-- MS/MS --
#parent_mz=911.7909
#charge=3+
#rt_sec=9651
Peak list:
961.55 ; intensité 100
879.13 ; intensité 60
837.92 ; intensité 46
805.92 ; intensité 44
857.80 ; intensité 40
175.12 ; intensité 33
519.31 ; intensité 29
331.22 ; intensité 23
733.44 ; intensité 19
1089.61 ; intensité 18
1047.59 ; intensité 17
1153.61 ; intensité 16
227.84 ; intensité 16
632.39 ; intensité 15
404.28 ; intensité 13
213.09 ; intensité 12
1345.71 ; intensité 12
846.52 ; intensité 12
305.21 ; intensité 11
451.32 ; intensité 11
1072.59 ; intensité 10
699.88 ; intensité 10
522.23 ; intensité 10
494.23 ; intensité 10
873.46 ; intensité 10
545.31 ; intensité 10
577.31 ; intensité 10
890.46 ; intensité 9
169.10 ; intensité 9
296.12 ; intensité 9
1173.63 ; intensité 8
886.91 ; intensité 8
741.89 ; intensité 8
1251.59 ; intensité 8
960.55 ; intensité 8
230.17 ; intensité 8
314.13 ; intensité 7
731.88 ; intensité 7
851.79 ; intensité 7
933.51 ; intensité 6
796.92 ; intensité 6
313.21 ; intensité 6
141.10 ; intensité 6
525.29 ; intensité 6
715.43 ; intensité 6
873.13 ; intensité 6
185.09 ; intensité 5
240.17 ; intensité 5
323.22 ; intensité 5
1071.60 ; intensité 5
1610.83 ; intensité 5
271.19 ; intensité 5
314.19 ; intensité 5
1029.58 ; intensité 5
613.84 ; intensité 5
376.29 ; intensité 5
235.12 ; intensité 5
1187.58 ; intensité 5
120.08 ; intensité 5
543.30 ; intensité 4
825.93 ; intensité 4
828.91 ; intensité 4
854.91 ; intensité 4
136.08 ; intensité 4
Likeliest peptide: [TMTpro]-VDLTLDPDTAHPALM[Oxidation]LS[Phospho]PDRR
Est. probability: 99%
Elemental formula: C108[13C]7H191N30[15N]2O40PS; Precursor mass error: -0.7 ppm; Share of listed intensity explained: 66%; Organism: Homo sapiens
Marked peaks: 141.10 [int. PA-CO] | 169.10 [int. PA] | 175.12 [y1] | 185.09 [int. DP-CO] | 213.09 [int. DP] | 235.12 [int. HP] | 296.12 [int. PDT-H2O] | 305.21 [tag ion] | 313.21 [y2-H2O] | 314.13 [int. PDT] | 314.19 [y2-NH3] | 331.22 [y2] | 376.29 [a1] | 404.28 [b1] | 519.31 [b2] | 522.23 [int. PDTAH] | 525.29 [y4-H2O] | 543.30 [y4] | 577.31 [y10-H3PO4++] | 632.39 [b3] | 715.43 [b4-H2O] | 731.88 [y13-H3PO4++] | 733.44 [b4] | 741.89 [b11++] | 825.93 [b13++] | 837.92 [y15-H3PO4++] | 846.52 [b5] | 854.91 [y15-CH4SO++] | 879.13 [prec-H3PO4+++] | 886.91 [y15++] | 890.46 [prec-CH4SO+++] | 961.55 [b6] | 1153.61 [y10-H3PO4] | 1173.63 [b8] | 1187.58 [y10-CH4SO] | 1251.59 [y10] | 1345.71 [b10]

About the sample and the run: Species sampled: Homo sapiens. Digested with trypsin. Which fragmentation method? HCD.